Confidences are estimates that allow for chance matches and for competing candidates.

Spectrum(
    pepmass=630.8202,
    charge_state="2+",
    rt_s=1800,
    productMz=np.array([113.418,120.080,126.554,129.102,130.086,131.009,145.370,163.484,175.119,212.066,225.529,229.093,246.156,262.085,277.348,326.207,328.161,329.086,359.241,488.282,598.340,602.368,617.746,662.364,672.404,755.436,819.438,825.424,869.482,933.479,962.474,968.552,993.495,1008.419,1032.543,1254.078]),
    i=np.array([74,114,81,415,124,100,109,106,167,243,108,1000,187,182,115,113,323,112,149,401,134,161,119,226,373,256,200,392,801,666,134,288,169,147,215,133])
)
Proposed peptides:
#1 NNVNM(ox)AIEIAR 0.99
PTMs: oxidation on M5 | Molecular formula: C51H89N17O18S | Share of listed intensity explained: 63% | Protein: glutaryl-CoA dehydrogenase (ETF) (Fjoh_1290, A5FKE5) | Protein's organism: Flavobacterium johnsoniae | Neutral mass: 1259.626 Da
Peak annotations: y1 (175.119), b2-NH3 (212.066), b2 (229.093), y2 (246.156), int(NM(ox)) (262.085), b3 (328.161), y3 (359.241), y4 (488.282), y6 (672.404), y7-CH4SO (755.436), y7 (819.438), y8-CH4SO (869.482), y8 (933.479), y9-CH4SO (968.552), y9 (1032.543)

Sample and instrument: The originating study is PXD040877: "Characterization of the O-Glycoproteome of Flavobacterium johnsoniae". Taxonomy: Flavobacterium johnsoniae UW101. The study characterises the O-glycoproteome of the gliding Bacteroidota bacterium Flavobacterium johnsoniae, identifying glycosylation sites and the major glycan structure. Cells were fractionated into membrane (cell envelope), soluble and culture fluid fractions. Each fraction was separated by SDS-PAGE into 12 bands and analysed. The sample: strain: UW101; extract: SDS-PAGE gel bands, trypsin digest. The proteins underwent trypsin digestion. Instrument of acquisition: Orbitrap Fusion Lumos.